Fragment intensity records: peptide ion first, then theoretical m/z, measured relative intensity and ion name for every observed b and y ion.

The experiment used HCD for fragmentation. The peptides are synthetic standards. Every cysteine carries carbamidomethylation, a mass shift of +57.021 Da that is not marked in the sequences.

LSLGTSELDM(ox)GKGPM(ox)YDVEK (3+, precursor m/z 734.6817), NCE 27
147.1128 4 y1
201.1234 36 b2
276.1554 5 y2
371.2289 4 b4
375.2238 6 y3
449.2048 1 y7(2+)
472.2766 2 b5
477.7155 2 y8(2+)
490.2508 2 y4
570.2737 3 y10(2+)
643.7914 8 y11(2+)
653.3141 3 y5
701.3049 11 y12(2+)
757.8469 13 y13(2+)
822.3682 12 y14(2+)
865.8842 33 y15(2+)
897.4022 3 y7
916.4081 27 y16(2+)
944.9188 100 y17(2+)
954.4237 11 y8
1001.4608 49 y18(2+)
1028.4661 1 b19(2+)
1044.9768 34 y19(2+)
1139.5402 2 y10
1286.5756 2 y11

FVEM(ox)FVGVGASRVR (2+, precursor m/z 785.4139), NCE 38
175.1190 75 y1
247.1441 100 b2
274.1874 12 y2
372.7274 6 y7(2+)
376.1867 46 b3
401.2381 14 y8(2+)
430.2885 5 y3
450.7723 15 y9(2+)
517.3205 4 y4
523.2221 13 b4
524.3065 22 y10(2+)
588.3576 5 y5
597.8242 4 y11(2+)
645.3791 40 y6
662.3455 4 y12(2+)
670.2905 3 b5
711.8798 3 y13(2+)
801.4689 60 y8
900.5374 24 y9
1047.6058 21 y10

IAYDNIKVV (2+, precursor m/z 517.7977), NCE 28
118.0863 12 y1
185.1284 72 b2
217.1547 16 y2
345.2496 23 y3
348.1918 3 b3
409.7240 1 b7(2+)
425.7371 17 y7(2+)
458.3337 5 y4
459.2582 5 b8(2+)
461.2556 3 y8(2+)
463.2187 4 b4
572.3766 15 y5
577.2617 14 b5
687.4036 30 y6
690.3457 12 b6
818.4407 8 b7
850.4669 100 y7
917.5091 11 b8
921.5040 68 y8

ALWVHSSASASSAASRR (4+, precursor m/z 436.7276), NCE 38
175.1190 62 y1
185.1284 15 b2
280.6668 2 y5(2+)
324.1828 3 y6(2+)
367.6988 11 y7(2+)
403.2174 11 y8(2+)
425.5447 27 y13(3+)
446.7334 15 y9(2+)
482.2520 11 y10(2+)
489.2892 4 y4
525.7679 35 y11(2+)
569.2840 100 y12(2+)
637.8134 28 y13(2+)
647.3583 3 y6
687.3477 8 y14(2+)
734.3904 8 y7

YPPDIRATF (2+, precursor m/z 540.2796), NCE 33
166.0863 100 y1
261.1234 26 b2
267.1339 57 y2
371.6978 8 b6(2+)
407.2163 4 b7(2+)
458.7480 19 y8(2+)
607.3562 5 y5
742.3882 85 b6
813.4254 96 b7
819.4359 30 y7
914.4730 19 b8

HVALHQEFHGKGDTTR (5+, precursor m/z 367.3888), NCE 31
175.1190 58 y1
189.1108 1 y3(2+)
237.1346 63 b2
276.1666 100 y2
279.6610 17 b5(2+)
291.1509 21 y8(3+)
308.1717 73 b3
339.1825 7 y6(2+)
340.1737 2 y9(3+)
343.6903 50 b6(2+)
367.1859 8 b9(3+)
367.6932 19 y7(2+)
377.2143 86 y3
383.1879 2 y10(3+)
386.1931 12 b10(3+)
408.2116 50 b7(2+)
421.2558 66 b4
428.8914 4 b11(3+)
436.2227 40 y8(2+)
447.8985 5 b12(3+)
471.5604 22 y12(3+)
481.7458 11 b8(2+)
486.2408 2 b13(3+)
492.2412 22 y4
509.2551 2 y13(3+)
509.7569 5 y9(2+)
532.9341 2 y14(3+)
549.2627 80 y5
558.3147 30 b5
574.2782 5 y10(2+)
578.7859 5 b10(2+)
638.3074 9 y11(2+)
677.3577 13 y6
686.3733 2 b6
706.8369 2 y12(2+)
734.3792 38 y7
815.4158 5 b7
871.4380 2 y8
962.4843 4 b8

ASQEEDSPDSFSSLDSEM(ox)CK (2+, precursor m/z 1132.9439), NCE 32
287.1350 22 b3
307.1435 29 y2
416.1776 38 b4
454.1789 32 y3
545.2202 11 b5
583.2214 23 y4
660.2471 10 b6
670.2535 71 y5
747.2792 22 b7
759.8080 13 y13(2+)
785.2804 64 y6
898.3645 26 y7
985.3965 47 y8
1072.4286 67 y9
1219.4969 24 y10
1306.5289 41 y11
1421.5559 9 y12
1518.6086 100 y13
1605.6407 31 y14
1720.6676 20 y15

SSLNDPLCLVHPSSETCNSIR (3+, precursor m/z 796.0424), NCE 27
175.0713 9 b2
175.1190 4 y1
288.1554 5 b3
402.1983 5 b4
489.2780 2 y4
517.2253 12 b5
575.7615 7 y10(2+)
644.2910 11 y11(2+)
693.8251 3 y12(2+)
750.3563 9 y6
830.3825 17 y14(2+)
886.9246 11 y15(2+)
935.4509 100 y16(2+)
992.9644 33 y17(2+)
1049.9858 38 y18(2+)
1053.4629 3 y9
1099.5452 2 b10
1106.5280 7 y19(2+)
1150.5157 25 y10
1236.6041 1 b11
1287.5746 10 y11
1386.6431 2 y12

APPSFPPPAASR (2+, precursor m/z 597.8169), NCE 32
169.0972 27 b2
175.1190 9 y1
266.1499 5 b3
299.6690 2 y6(2+)
348.1954 11 y7(2+)
353.1819 6 b4
421.7296 1 y8(2+)
500.2504 14 b5
501.2780 5 y5
513.7720 7 y10(2+)
562.2984 55 y11(2+)
598.3307 22 y6
695.3835 100 y7
842.4519 11 y8
929.4839 12 y9
1026.5367 79 y10